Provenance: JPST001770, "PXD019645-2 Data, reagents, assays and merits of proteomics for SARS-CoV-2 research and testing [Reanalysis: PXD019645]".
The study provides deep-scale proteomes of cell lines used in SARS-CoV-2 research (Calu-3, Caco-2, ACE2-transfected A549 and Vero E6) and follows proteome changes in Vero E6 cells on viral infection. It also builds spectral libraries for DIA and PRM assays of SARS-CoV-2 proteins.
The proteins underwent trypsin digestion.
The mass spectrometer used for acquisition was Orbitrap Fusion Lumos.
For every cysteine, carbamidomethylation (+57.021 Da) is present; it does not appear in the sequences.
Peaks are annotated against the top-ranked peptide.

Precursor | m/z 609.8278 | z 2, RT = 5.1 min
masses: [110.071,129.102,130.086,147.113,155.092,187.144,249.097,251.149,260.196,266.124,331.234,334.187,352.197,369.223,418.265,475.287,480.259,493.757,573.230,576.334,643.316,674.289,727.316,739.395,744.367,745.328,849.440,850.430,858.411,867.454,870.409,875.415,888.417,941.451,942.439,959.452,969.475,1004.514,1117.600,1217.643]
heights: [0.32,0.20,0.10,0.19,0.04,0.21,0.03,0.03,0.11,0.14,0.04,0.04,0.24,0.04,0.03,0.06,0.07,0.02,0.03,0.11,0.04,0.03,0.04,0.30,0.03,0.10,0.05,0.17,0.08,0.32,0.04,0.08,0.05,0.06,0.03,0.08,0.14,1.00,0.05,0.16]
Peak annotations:
147.113: y1
260.196: y2
331.234: y3
418.265: y4
475.287: y5
576.334: y6
739.395: y7
867.454: y8
1004.514: y9
1117.600: y10
352.197: b3
480.259: b4
643.316: b5
744.367: b6
888.417: b8
959.452: b9
129.102: y1-H2O
130.086: y1-NH3
849.440: y8-H2O
850.430: y8-NH3
493.757: y9-H2O 2+
334.187: b3-H2O
870.409: b8-H2O
941.451: b9-H2O
187.144: a2
251.149: internal LH
266.124: internal HQ
110.071: imm(H)
Match: TLHQYTGSALK
ID confidence: firm
Mods: none | Calculated mass: 1217.6404 Da | Intensity explained: 84% | Backbone bonds with an ion: 10 of 10 | Stretches of unproven order: none